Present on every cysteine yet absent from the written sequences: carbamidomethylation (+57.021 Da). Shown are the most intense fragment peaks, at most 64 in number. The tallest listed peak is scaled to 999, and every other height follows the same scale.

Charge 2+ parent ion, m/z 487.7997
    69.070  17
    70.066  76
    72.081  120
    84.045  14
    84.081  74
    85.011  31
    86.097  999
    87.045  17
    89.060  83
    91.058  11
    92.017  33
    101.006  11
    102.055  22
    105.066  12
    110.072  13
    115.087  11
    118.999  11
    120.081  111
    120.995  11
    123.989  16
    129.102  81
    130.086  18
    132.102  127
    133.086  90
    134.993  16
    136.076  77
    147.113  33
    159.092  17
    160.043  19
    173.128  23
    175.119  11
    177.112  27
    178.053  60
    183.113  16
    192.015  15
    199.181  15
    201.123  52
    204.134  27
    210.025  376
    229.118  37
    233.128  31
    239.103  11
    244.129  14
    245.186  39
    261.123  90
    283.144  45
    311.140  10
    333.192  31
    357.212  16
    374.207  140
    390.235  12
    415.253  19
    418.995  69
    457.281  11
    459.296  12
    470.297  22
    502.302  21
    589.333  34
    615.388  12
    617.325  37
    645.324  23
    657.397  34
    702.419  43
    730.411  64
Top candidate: IDKPYLLL
Probability correct: 0.40
Could also be: nothing close
Identified fragments:
P immonium	70.07
K-17 immonium	84.08
L/I immonium	86.10
y1	132.10
Y immonium	136.08
a2	201.12
b2	229.12
internal PY-28	233.13
internal DK	244.13
y2	245.19
internal PY	261.12
b3	357.21
internal PYL	374.21
internal YLL	390.24
internal KPYL	502.30
a5	589.33
b5	617.33
a6	702.42
b6	730.41

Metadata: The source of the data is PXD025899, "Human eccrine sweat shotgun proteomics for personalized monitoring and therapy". The biological material was derived from Homo sapiens. Conditions of this sample: material: eccrine sweat; clinical group: healthy. The digest was prepared with trypsin. Run on Q Exactive Plus. These are deconvoluted peaks, so an ion of higher charge, the precursor included, can appear at its 1+ m/z.